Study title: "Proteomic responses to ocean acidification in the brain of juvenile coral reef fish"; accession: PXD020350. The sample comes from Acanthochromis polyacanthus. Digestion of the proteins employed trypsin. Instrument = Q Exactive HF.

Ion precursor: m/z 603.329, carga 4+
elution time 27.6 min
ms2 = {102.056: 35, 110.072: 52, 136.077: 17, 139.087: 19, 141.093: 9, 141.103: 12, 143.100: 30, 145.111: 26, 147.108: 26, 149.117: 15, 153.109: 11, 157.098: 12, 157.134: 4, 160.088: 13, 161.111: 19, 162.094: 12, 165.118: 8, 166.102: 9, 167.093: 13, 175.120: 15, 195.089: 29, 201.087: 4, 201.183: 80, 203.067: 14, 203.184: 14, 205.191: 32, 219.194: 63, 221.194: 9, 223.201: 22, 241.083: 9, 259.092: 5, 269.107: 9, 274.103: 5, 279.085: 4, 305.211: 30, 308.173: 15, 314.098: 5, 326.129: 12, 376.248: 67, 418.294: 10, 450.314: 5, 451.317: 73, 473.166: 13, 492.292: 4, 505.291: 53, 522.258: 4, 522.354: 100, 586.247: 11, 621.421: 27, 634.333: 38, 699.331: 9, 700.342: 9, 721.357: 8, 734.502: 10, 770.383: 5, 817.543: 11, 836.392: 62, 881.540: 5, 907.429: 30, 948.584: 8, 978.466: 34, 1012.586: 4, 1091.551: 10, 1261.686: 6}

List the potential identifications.
(itraq8)-AEESDAALLGHMM(ox)IVAK(itraq8) (0.95)

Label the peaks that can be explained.
  451.317 y(1) +K(itraq8)
  522.354 y(2) +A
  621.421 y(3) +V
  734.502 y(4) +I
  881.540 y(5) +M(ox)
  1012.586 y(6) +M
  376.248 b(1) +(itraq8)-A
  505.291 b(2) +E
  634.333 b(3) +E
  836.392 b(5) +SD
  907.429 b(6) +A
  978.466 b(7) +A
  1091.551 b(8) +L
  817.543 y(5)-CH4SO
  948.584 y(6)-CH4SO
  167.093 internal GH-CO
  195.089 internal GH
  203.067 internal SD
  241.083 internal EE-H2O
  259.092 internal EE
  269.107 internal HM
  274.103 internal SDA
  279.085 internal MM(ox)
  308.173 internal LGH
  326.129 internal GHM
  473.166 internal GHMM(ox)
  102.056 imm(E)
  110.072 imm(H)
  305.211 intact tag

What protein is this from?
Histidine triad nucleotide binding protein 1 (A0A3Q1FDM3), residues 89 to 105.